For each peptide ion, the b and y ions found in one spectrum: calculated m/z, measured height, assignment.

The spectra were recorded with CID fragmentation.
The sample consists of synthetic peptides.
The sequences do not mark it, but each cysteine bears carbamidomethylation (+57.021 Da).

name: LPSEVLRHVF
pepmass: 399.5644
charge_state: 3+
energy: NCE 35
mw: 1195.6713
ms2:
  166.086: 81  # y1
  211.144: 35  # b2
  265.155: 25  # y2
  298.176: 7  # b3
  336.203: 4  # y5++
  385.737: 34  # y6++
  402.214: 1  # y3
  427.219: 7  # b4
  450.259: 5  # y7++
  466.769: 85  # b8++
  493.775: 385  # y8++
  516.303: 160  # b9++
  526.287: 42  # b5
  542.301: 1000  # y9++
  558.315: 8  # y4
  639.371: 1  # b6
  671.399: 7  # y5
  770.467: 3  # y6
  795.472: 2  # b7
  899.510: 2  # y7
  932.531: 2  # b8
  986.542: 1  # y8

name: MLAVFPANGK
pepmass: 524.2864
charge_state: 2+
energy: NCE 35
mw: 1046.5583
ms2:
  204.134: 6  # y2
  245.132: 312  # b2
  316.169: 333  # b3
  317.171: 49  # y6++
  318.177: 19  # y3
  389.214: 8  # y4
  402.224: 38  # y8++
  415.237: 517  # b4
  458.766: 49  # y9++
  486.267: 309  # y5
  562.306: 175  # b5
  633.336: 1000  # y6
  659.359: 3  # b6
  730.396: 11  # b7
  732.404: 351  # y7
  803.441: 983  # y8
  844.439: 11  # b8
  901.460: 3  # b9
  916.525: 36  # y9

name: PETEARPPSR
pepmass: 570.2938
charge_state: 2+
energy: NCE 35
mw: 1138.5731
ms2:
  175.119: 48  # y1
  227.103: 79  # b2
  262.151: 5  # y2
  306.682: 5  # y5++
  328.150: 33  # b3
  342.201: 379  # y6++
  342.669: 379  # b6++
  359.204: 15  # y3
  391.196: 3  # b7++
  406.722: 17  # y7++
  456.257: 468  # y4
  457.193: 1000  # b4
  457.246: 1000  # y8++
  483.238: 12  # b9++
  521.767: 56  # y9++
  528.230: 30  # b5
  612.358: 15  # y5
  683.395: 111  # y6
  684.331: 317  # b6
  781.384: 5  # b7
  812.437: 12  # y7
  878.437: 11  # b8
  913.485: 19  # y8
  965.469: 105  # b9
  1042.528: 3  # y9

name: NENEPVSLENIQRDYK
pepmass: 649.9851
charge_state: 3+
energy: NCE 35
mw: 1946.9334
ms2:
  213.105: 1  # y3++
  244.093: 51  # b2
  291.156: 1  # y4++
  310.176: 43  # y2
  355.185: 6  # y5++
  358.136: 10  # b3
  425.203: 5  # y3
  468.749: 4  # y7++
  487.178: 48  # b4
  533.270: 18  # y8++
  581.304: 3  # y4
  584.231: 6  # b5
  589.812: 22  # y9++
  633.328: 64  # y10++
  682.862: 17  # y11++
  683.299: 11  # b6
  709.363: 3  # y5
  731.388: 443  # y12++
  762.376: 4  # b13++
  795.910: 207  # y13++
  819.890: 80  # b14++
  822.447: 4  # y6
  852.931: 1000  # y14++
  883.416: 3  # b8
  901.421: 7  # b15++
  917.453: 37  # y15++
  936.490: 3  # y7
  1012.458: 3  # b9
  1065.532: 1  # y8
  1126.501: 1  # b10
  1239.585: 1  # b11
  1265.648: 1  # y10
  1367.644: 1  # b12
  1461.770: 1  # y12

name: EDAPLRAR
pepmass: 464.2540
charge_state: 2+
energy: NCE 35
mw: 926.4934
ms2:
  175.119: 21  # y1
  245.077: 6  # b2
  246.156: 11  # y2
  258.174: 2  # y4++
  306.701: 41  # y5++
  316.114: 3  # b3
  341.680: 3  # b6++
  342.219: 1000  # y6++
  377.198: 2  # b7++
  399.733: 94  # y7++
  402.257: 6  # y3
  413.167: 4  # b4
  515.341: 4  # y4
  526.251: 6  # b5
  612.394: 11  # y5
  682.352: 5  # b6
  683.431: 4  # y6
  753.389: 14  # b7
  798.458: 5  # y7

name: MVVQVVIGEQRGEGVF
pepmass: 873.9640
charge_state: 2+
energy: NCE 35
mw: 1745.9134
ms2:
  265.155: 8  # y2
  322.176: 40  # y3
  330.185: 34  # b3
  451.219: 17  # y4
  458.243: 56  # b4
  461.225: 8  # y8++
  508.240: 59  # y5
  546.278: 18  # y10++
  557.312: 143  # b5
  595.812: 11  # y11++
  620.348: 93  # b11++
  645.346: 14  # y12++
  648.858: 57  # b12++
  656.380: 231  # b6
  664.341: 171  # y6
  709.375: 94  # y13++
  713.380: 333  # b13++
  741.890: 898  # b14++
  758.910: 125  # y14++
  769.464: 419  # b7
  791.424: 1000  # b15++
  792.400: 204  # y7
  808.444: 159  # y15++
  826.486: 153  # b8
  921.442: 181  # y8
  955.528: 130  # b9
  978.464: 778  # y9
  1083.587: 73  # b10
  1091.548: 335  # y10
  1190.616: 294  # y11
  1239.688: 185  # b11
  1289.685: 86  # y12
  1296.709: 48  # b12
  1417.743: 34  # y13
  1425.752: 263  # b13
  1482.773: 57  # b14
  1516.812: 11  # y14
  1581.842: 4  # b15
  1615.880: 2  # y15

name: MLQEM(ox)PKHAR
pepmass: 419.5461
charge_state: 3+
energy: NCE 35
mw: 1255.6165
ms2:
  175.119: 138  # y1
  192.111: 1  # y3++
  245.132: 113  # b2
  246.156: 14  # y2
  304.685: 8  # y5++
  373.190: 34  # b3
  378.203: 35  # y6++
  383.215: 31  # y3
  442.724: 143  # y7++
  502.233: 17  # b4
  506.241: 23  # b8++
  506.753: 1000  # y8++
  541.760: 141  # b9++
  563.295: 317  # y9++
  608.363: 3  # y5
  649.268: 2  # b5
  746.321: 1  # b6
  755.398: 2  # y6
  884.441: 3  # y7
  1011.475: 2  # b8
  1012.499: 1  # y8